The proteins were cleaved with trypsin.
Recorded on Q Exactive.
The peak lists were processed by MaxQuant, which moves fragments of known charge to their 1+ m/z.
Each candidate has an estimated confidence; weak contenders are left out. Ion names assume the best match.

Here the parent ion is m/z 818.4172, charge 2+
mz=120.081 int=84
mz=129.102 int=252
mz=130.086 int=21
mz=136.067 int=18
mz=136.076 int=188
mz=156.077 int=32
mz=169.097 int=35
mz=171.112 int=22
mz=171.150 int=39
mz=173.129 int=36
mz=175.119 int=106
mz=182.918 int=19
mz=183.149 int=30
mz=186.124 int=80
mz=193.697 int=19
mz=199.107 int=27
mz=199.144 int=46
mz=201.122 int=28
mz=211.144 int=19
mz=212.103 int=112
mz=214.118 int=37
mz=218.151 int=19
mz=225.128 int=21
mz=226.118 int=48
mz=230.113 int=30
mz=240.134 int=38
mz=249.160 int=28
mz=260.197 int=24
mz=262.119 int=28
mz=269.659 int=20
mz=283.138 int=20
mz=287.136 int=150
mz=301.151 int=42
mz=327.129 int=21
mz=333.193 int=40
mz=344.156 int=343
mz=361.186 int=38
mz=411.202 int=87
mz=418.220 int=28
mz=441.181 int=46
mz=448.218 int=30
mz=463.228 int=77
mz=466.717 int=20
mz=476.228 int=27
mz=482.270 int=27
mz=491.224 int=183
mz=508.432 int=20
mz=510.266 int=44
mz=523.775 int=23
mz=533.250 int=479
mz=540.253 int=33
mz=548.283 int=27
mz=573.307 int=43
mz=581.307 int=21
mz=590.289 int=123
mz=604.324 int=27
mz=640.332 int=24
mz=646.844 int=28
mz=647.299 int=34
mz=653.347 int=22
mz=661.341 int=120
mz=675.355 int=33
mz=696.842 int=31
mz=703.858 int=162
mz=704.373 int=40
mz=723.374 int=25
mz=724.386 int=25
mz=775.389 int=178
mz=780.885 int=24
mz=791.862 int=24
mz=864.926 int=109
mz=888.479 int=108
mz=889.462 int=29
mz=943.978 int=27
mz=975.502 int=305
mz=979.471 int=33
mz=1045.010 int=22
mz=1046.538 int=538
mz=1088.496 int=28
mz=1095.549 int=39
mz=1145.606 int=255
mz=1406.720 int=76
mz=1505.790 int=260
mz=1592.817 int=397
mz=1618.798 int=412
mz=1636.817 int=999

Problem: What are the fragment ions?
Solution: y1 = 175.119 | y4 = 533.250 | y6 = 775.389 | y7 = 888.479 | y9 = 1046.538 | y9(2+) = 523.775 | y10 = 1145.606 | y10(2+) = 573.307 | y11(2+) = 646.844 | y12(2+) = 675.355 | y13 = 1406.720 | y13(2+) = 703.858 | y14 = 1505.790 | b2 = 230.113 | b3 = 287.136 | b4 = 344.156 | b5 = 491.224 | b6 = 590.289 | b7 = 661.341 | b10 = 975.502 | b2-18 = 212.103 | a5 = 463.228 | int. VA = 171.112 | int. SL-28 = 173.129 | int. SL = 201.122 | int. VGG = 214.118 | int. GGF = 262.119 | int. VGGF = 361.186 | F immonium = 120.081

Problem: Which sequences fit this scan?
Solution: (carb)-SVGGFVASLNKPC(cam)TR, good, 90%